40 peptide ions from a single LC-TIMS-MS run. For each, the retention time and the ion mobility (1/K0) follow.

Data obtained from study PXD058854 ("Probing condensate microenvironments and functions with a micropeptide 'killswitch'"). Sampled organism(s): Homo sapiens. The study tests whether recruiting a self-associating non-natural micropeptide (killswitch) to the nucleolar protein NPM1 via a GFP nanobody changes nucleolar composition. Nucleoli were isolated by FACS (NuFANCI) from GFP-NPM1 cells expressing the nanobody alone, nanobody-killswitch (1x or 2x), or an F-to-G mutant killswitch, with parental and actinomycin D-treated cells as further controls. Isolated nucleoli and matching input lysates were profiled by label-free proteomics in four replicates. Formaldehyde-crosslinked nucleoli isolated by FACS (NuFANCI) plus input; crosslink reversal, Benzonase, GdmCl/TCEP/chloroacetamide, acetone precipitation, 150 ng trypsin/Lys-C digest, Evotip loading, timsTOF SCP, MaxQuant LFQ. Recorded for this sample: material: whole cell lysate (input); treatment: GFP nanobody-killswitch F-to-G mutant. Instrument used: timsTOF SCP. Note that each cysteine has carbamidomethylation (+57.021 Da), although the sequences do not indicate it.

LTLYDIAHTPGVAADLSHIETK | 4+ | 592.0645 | 47.7 min | 0.909
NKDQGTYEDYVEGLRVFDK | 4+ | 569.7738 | 40.7 min | 0.848
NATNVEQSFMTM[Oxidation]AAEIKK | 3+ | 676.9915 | 46.9 min | 0.927
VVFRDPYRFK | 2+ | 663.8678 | 27.0 min | 0.983
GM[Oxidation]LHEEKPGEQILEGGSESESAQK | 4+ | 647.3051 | 21.4 min | 0.933
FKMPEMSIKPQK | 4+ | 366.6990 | 30.4 min | 0.712
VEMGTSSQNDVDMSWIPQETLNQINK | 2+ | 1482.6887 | 49.4 min | 1.415
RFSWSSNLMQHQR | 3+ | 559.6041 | 28.3 min | 0.854
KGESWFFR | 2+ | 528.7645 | 33.2 min | 0.863
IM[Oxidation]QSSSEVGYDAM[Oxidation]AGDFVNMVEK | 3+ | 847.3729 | 51.5 min | 1.031
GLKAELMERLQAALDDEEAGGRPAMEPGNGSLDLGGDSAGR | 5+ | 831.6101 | 50.8 min | 1.082
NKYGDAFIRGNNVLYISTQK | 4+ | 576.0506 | 35.7 min | 0.857
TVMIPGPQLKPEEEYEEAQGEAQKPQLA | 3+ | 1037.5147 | 40.5 min | 1.185
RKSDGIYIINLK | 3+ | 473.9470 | 32.1 min | 0.797
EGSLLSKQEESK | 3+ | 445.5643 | 14.3 min | 0.761
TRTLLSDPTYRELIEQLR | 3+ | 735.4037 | 45.4 min | 0.968
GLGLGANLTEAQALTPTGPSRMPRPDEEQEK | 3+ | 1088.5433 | 39.9 min | 1.215
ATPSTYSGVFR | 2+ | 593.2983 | 27.1 min | 0.907
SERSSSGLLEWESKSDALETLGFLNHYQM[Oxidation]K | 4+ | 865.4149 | 49.3 min | 1.081
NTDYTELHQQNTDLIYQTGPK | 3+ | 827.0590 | 30.8 min | 0.945
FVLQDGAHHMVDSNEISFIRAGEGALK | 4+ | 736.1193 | 42.7 min | 1.032
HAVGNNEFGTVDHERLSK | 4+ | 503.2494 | 18.3 min | 0.788
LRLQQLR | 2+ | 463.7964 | 21.1 min | 0.841
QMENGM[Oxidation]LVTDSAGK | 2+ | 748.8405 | 20.7 min | 1.014
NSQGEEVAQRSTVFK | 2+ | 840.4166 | 19.7 min | 1.107
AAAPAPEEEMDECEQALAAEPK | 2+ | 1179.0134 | 35.6 min | 1.326
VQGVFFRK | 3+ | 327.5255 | 22.9 min | 0.661
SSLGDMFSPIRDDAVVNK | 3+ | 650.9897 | 42.1 min | 0.842
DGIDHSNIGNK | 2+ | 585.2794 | 12.6 min | 0.896
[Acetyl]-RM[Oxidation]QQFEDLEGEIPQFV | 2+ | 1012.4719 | 54.5 min | 1.178
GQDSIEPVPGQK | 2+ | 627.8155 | 18.8 min | 0.908
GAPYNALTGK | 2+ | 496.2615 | 21.7 min | 0.823
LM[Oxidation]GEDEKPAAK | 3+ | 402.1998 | 11.1 min | 0.779
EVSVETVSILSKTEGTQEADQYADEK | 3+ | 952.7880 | 37.9 min | 1.157
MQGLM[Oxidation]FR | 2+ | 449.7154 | 27.8 min | 0.783
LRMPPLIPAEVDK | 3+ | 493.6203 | 41.4 min | 0.746
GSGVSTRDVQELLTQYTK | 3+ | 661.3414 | 43.3 min | 0.908
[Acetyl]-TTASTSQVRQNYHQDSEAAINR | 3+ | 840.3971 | 20.2 min | 1.006
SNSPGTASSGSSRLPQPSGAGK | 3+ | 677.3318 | 15.8 min | 0.877
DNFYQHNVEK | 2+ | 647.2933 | 16.3 min | 0.946